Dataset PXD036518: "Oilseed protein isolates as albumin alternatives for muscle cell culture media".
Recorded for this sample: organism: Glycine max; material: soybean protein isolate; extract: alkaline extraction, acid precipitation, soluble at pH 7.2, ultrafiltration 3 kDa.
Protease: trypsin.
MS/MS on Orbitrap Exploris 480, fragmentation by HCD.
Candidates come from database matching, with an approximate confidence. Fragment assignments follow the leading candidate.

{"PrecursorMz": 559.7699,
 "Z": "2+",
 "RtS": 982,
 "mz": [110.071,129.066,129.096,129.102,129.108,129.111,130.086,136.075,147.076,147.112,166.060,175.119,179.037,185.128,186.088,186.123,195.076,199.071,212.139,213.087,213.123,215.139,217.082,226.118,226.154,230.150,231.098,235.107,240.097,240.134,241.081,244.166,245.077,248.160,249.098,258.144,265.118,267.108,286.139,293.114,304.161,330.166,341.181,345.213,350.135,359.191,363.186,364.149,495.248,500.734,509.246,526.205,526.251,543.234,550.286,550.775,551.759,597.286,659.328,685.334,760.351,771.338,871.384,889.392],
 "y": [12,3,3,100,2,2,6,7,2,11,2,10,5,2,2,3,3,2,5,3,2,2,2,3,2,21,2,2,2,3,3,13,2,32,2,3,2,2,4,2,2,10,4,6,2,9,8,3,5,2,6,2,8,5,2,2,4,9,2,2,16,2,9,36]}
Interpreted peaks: y1 (147.112), y2 (248.160), y3 (363.186), y4 (526.251), y5 (597.286), y6 (760.351), y7 (889.392), y8++ (509.246), b2 (230.150), b3 (359.191), b7 (871.384), y1-H2O (129.102), y1-NH3 (130.086), y8-NH3++ (500.734), b2-H2O (212.139), b2-NH3 (213.123), b3-H2O (341.181), int(DT-H2O) (199.071), int(DT) (217.082), int(YA) (235.107), int(KE-H2O) (240.134), int(KE) (258.144), int(EY-CO) (265.118), int(EY) (293.114), int(AYD) (350.135), int(EYA) (364.149), Y immonium (136.075)
Best match: TKEYAYDTK
Estimated probability: 99%
Elemental formula: C50H75N11O18; Error: -3.5 ppm; Explained intensity: 70%; Bond coverage: 8 of 8; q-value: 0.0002; Source protein: Maturation protein pPM32 (PM32, I1M222); Residues: 125-133; Observed mass: 1117.525 Da; Residues whose order the peaks leave open: none